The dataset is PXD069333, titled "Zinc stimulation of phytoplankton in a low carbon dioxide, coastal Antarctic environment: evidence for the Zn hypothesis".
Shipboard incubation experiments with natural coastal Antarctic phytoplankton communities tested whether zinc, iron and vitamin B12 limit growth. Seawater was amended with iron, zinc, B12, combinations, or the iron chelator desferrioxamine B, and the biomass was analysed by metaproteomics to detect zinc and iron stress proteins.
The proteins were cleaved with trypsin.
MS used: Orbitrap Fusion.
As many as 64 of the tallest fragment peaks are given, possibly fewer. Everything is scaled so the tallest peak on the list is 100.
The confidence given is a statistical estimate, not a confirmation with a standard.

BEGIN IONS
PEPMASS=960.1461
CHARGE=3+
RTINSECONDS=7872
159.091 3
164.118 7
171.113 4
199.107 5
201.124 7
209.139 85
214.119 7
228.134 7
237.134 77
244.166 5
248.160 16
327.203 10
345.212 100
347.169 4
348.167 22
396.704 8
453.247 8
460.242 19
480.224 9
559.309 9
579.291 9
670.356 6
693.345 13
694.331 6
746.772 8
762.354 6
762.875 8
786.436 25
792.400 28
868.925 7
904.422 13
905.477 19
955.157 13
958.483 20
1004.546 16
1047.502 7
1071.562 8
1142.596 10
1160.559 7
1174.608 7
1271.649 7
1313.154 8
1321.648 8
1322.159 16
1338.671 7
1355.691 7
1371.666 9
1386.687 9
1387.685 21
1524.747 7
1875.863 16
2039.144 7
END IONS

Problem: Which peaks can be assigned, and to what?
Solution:
248.160	y2
345.212	y3
460.242	y4
559.309	y5
786.436	y7
958.483	y9
1071.562	y10
1142.596	y11
1271.649	y12
1386.687	y13
1321.648	y24++
237.134	b2
480.224	b4
579.291	b5
693.345	b6
347.169	b6++
792.400	b7
396.704	b7++
905.477	b8
453.247	b8++
1004.546	b9
1355.691	b12
868.925	b15++
904.422	b16++
1160.559	b21++
327.203	y3-H2O
1313.154	y24-NH3++
348.167	b3-H2O
1174.608	b11-H2O
1338.671	b12-NH3
209.139	a2
171.113	int LG
199.107	int PT
214.119	int NV
228.134	int VQ
1322.159	y24++ isotope

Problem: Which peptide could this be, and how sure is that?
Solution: HVENVNVLVSTYHDEALGDVQVDPTK
Probability: 99%

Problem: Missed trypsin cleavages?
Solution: None present.

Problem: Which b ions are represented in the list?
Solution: b2, b4, b5, b6, b7, b8, b9, b12, b15, b16 and b21.